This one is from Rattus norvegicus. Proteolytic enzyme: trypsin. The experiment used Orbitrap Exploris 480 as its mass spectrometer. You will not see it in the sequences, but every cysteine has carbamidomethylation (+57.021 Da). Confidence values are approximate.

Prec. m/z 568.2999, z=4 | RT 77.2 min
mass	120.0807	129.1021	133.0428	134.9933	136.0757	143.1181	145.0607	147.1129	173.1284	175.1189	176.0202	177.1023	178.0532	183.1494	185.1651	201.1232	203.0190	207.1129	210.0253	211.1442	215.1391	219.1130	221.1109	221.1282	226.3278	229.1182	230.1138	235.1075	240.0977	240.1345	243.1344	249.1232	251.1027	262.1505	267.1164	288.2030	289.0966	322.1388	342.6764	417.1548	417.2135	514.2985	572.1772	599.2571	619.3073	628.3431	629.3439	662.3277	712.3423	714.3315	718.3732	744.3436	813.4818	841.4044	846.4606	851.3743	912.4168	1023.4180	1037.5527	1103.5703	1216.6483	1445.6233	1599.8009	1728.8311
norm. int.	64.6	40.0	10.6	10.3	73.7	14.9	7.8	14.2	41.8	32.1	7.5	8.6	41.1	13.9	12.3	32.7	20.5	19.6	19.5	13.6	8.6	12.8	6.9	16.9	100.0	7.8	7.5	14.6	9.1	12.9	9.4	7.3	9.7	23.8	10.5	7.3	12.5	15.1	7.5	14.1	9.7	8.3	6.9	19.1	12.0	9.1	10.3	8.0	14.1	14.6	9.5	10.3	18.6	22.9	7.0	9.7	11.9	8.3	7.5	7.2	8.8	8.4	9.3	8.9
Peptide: AFHNELLTQLEQKVELDSR
Confidence in the match: 99%
Modifications: none; Calculated monoisotopic mass: 2269.1703 Da; Precursor error: +0.1 ppm; Backbone bonds with an ion: 10 of 18; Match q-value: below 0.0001; Order taken from the database: A1-F2, H3-E5, L7-Q9, E11-Q12, E15-D17
Fragment matches:
120.0807,imm(F)
175.1189,y1
262.1505,y2
599.2571,b5
712.3423,b6
219.1130,b2
619.3073,y5
718.3732,y6
1216.6483,y10
1103.5703,y9
846.4606,y7